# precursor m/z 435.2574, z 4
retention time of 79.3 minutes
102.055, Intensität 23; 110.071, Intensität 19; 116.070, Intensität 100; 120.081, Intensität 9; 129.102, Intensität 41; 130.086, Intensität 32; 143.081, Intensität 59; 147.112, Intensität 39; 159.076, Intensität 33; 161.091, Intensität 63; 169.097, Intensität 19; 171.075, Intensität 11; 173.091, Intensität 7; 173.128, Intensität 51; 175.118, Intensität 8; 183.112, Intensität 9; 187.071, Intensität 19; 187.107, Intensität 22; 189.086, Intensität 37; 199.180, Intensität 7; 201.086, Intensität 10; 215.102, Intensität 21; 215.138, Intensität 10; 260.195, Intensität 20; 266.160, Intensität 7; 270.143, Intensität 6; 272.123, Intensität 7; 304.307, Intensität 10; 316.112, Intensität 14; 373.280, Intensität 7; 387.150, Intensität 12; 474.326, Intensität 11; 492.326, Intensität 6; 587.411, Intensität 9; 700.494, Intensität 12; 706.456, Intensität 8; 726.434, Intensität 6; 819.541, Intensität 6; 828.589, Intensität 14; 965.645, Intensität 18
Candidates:
  STVDAEAVHKLLTLIK (99%)
Modified residues: none; Mass error: -1.8 ppm; Cleavages seen: 9 of 15; Protein match: DNA mismatch repair protein Msh6 (MSH6, P52701); Residues: 1343-1358; Protein's organism: Homo sapiens; Order not fixed by the main ion series: S1-T2, V3-V8
Peak assignments: a2 (161.091), y1-H2O (129.102), y1 (147.112), b2 (189.086), y1-NH3 (130.086), immonium E (102.055), y2 (260.195), immonium H (110.071), y8 (965.645), y7 (828.589), int DAE (316.112), y6 (700.494), int DAEA (387.150), y4 (474.326), b2-H2O (171.075), y5 (587.411), int AEA (272.123), y3 (373.280), int HKLL (492.326), b3-H2O (270.143)

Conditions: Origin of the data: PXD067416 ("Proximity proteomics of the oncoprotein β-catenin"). The material is from Homo sapiens. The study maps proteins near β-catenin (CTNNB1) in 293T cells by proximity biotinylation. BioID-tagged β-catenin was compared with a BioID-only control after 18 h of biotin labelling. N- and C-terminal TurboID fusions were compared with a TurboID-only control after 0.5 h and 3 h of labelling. Recorded for this sample: strain: HEK293T; material: cells, streptavidin pull-down of biotinylated proteins; treatment: biotin; dose: 500 µM biotin; time: 3 h biotin labelling; medium: DMEM with 10% fetal bovine serum. The protease used was trypsin. Instrument: LTQ Orbitrap Velos, HCD.